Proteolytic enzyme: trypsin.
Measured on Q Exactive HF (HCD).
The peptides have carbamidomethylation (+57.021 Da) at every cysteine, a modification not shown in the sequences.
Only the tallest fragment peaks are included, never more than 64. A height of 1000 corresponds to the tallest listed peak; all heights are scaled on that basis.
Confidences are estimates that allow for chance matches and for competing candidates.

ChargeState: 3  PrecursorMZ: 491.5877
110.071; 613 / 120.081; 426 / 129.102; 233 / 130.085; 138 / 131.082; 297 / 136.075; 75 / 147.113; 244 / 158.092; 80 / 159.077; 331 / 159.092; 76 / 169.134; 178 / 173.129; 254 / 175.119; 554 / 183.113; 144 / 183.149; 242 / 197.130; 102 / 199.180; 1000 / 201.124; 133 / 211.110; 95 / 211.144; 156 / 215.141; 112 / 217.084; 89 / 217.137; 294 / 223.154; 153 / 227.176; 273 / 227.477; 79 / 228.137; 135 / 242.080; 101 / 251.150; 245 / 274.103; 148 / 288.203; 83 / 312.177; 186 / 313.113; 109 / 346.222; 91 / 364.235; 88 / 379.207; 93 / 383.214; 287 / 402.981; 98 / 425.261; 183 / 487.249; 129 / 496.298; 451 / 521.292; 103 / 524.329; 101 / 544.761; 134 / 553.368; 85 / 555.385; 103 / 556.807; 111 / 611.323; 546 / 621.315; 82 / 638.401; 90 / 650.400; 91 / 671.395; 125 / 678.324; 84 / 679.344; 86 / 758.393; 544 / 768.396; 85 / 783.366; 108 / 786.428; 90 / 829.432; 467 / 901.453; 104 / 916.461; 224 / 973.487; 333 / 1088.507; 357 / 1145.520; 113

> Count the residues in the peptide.
It contains 14 residues.

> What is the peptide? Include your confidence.
LLSADGSAFDLAHR
How sure: almost certain
Alternative assignments: none in contention

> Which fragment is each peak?
immonium H 110.071 | immonium F 120.081 | internal SA-CO 131.082 | y1-NH3 158.092 | internal SA 159.077 | internal LS-CO 173.129 | y1 175.119 | internal LS-H2O 183.113 | a2 199.180 | internal LS 201.124 | b2 227.176 | internal SAD 274.103 | y2 312.177 | y3 383.214 | y9(2+) 487.249 | y4 496.298 | y10(2+) 544.761 | y5 611.323 | y6 758.393 | y7 829.432 | y8 916.461 | y9 973.487 | y10 1088.507

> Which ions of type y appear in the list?
y1, y2, y3, y4, y5, y6, y7, y8, y9 and y10.